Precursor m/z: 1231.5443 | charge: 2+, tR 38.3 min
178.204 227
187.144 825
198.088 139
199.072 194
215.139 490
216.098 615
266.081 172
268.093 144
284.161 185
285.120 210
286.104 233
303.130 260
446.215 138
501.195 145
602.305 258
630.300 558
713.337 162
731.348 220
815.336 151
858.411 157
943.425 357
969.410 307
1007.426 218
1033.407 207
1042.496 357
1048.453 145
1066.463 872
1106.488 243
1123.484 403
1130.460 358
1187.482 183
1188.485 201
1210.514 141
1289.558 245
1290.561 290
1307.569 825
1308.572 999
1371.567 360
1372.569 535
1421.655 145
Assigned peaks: 187.144 = a2; 215.139 = b2; 266.081 = y2; 284.161 = b3-H2O; 285.120 = internal SQS-H2O; 303.130 = internal SQS; 815.336 = y7-CH4SO; 969.410 = y9-CH4SO; 1033.407 = y9; 1066.463 = y10-CH4SO; 1123.484 = y11-CH4SO; 1130.460 = y10; 1187.482 = y11; 1188.485 = y11 iso1; 1210.514 = y12-CH4SO; 1307.569 = y13-CH4SO; 1308.572 = y13-CH4SO iso1; 1371.567 = y13; 1372.569 = y13 iso1
Sequences that fit:
- TLSQSSESGTLPSGPPGHTM(+15.99)EVSC(+57.02), 60%
- TLSQSSESGTLPSGPP(+15.99)GHTMEVSC(+57.02), 25%
Source protein: Protein NDRG2 (Ndrg2, Q9QYG0) | Taxon: Mus musculus | Measured neutral mass: 2461.074 Da

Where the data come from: Derived from Mus musculus. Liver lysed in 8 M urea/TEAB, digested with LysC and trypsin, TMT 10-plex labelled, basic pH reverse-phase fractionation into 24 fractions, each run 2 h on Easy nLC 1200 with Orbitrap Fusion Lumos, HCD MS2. Proteins were proteolysed with trypsin. MS instrument: Orbitrap Fusion Lumos | fragmentation: HCD.